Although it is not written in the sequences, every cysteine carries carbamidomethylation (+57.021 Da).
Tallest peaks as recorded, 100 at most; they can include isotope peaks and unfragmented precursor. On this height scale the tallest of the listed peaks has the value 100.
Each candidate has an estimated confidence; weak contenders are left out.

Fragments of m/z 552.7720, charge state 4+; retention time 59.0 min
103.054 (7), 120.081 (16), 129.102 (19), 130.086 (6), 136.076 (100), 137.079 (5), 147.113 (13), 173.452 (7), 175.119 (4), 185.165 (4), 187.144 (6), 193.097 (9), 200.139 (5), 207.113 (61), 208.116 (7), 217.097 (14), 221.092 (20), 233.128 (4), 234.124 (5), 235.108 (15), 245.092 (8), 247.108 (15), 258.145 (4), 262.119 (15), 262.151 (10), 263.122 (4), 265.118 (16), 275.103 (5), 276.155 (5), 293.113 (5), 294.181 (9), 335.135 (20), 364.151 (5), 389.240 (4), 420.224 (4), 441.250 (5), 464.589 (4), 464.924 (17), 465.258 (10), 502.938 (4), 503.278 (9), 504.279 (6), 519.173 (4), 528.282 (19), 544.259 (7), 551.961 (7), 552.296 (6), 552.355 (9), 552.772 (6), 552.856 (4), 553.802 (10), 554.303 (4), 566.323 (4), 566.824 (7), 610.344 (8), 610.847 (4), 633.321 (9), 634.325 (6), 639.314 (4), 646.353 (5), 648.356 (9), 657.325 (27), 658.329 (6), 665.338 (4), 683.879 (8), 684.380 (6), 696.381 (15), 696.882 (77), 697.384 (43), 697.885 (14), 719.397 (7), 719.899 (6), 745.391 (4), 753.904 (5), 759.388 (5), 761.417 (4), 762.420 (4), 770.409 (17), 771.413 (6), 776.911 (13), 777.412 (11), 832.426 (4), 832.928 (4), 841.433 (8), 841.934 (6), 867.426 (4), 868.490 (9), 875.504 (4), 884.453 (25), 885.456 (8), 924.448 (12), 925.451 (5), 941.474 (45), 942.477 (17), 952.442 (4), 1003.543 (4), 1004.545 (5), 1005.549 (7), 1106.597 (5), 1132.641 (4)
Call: SFEYEDAFITHGATHLIEK
Probability: 99%
Runners-up: n/a
Mods: none
Backbone bonds with an ion: 13 of 18
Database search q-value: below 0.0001
Protein: 1-deoxy-D-xylulose-5-phosphate synthase (dxs, A0AA86AJA6)
Protein positions: 574-592
Labelled peaks:
mz,ion
136.076,immonium Y
207.113,a2
129.102,y1-H2O
120.081,immonium F
235.108,b2
217.097,b2-H2O
147.113,y1
776.911,y14^2
777.412,y14^2 M+1
868.490,y8
503.278,y9^2
683.879,y12^2
841.433,y15^2
610.344,y11^2
1005.549,y9
208.116,a2 M+1
719.397,y13^2
552.772,parent^4
684.380,y12^2 M+1
130.086,y1-NH3
841.934,y15^2 M+1
719.899,y13^2 M+1
1106.597,y10
137.079,immonium Y M+1
276.155,y2
364.151,b3
832.928,y15-H2O^2 M+1
832.426,y15-H2O^2
389.240,y3
258.145,y2-H2O
610.847,y11^2 M+1
Likely also present: FNPYKELKELESR/3 at m/z 551.63, with y1 175.119, b2 262.119, y2 262.151, y4 504.279, y5 633.321, y6 761.417, y8 1003.543

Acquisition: Organisms in this study: Sulfurospirillum multivorans and Sulfurospirillum cavolei NBRC 109482. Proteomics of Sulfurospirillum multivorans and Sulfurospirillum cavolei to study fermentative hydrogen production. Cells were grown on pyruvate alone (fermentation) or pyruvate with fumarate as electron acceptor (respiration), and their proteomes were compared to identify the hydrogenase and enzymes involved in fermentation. Recorded for this sample: material: cells; extract: crude extract, short SDS gel cleanup. For digestion, trypsin was used. How were the spectra acquired? On Orbitrap Fusion, using HCD.